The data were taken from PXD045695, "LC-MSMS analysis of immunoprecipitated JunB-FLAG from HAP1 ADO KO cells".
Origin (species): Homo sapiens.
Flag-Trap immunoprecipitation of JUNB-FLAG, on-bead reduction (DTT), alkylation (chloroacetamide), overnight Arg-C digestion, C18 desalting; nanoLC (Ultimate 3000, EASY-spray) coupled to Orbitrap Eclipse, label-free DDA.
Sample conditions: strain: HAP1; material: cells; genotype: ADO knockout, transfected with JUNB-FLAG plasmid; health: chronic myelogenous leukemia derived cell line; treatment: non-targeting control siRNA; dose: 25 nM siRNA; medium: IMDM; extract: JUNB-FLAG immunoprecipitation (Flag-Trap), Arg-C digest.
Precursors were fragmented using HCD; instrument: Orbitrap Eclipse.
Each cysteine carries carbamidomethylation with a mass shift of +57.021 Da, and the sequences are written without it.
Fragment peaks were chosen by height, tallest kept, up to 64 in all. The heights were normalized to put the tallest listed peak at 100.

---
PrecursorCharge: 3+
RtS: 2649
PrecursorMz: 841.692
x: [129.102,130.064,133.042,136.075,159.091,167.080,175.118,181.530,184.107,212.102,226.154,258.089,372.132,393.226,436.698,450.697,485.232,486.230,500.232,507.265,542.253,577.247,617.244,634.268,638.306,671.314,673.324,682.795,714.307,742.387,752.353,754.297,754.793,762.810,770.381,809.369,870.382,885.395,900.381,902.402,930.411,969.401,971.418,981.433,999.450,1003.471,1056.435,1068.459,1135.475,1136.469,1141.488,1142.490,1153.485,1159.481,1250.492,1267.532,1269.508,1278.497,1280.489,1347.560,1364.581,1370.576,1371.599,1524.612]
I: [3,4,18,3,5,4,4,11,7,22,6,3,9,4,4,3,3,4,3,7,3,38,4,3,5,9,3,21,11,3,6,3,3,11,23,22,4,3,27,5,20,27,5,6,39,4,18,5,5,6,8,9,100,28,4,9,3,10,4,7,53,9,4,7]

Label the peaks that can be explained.
y1 175.118
y3 393.226
y4 507.265
y5 638.306
y6 752.353
y7 809.369
y8 969.401
y9 1056.435
y10 1153.485
y10(2+) 577.247
y11 1267.532
y11(2+) 634.268
y12 1364.581
y12(2+) 682.795
y13 1524.612
y13(2+) 762.810
b6 542.253
b8 714.307
b9 900.381
b9(2+) 450.697
b10 999.450
b10(2+) 500.232
b11 1159.481
b13 1370.576
y10-H2O 1135.475
y10-NH3 1136.469
y11-NH3 1250.492
y12-NH3 1347.560
y13-NH3(2+) 754.297
b10-H2O 981.433
internal PN-CO 184.107
internal PN 212.102
internal PK 226.154
internal CP 258.089
internal CPN 372.132
internal PKSGD 485.232
internal PKSGDW 671.314
Imm-C(cam) 133.042
Imm-W 159.091
y13-NH3(2+) isotope 754.793

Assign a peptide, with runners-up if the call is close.
GGDPKSGDWVCPNPSCGNMNFAR
Probability: 0.99

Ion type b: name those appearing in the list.
b6, b8, b9, b10, b11 and b13.

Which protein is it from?
TATA-binding protein-associated factor 2N (TAF15, Q92804), residues 350 to 372.

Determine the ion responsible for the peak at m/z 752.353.
The peak at m/z 752.353 belongs to y6, i.e. the last 6 residues (NMNFAR), charge 1+.

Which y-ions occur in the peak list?
y1, y3, y4, y5, y6, y7, y8, y9, y10, y11, y12 and y13.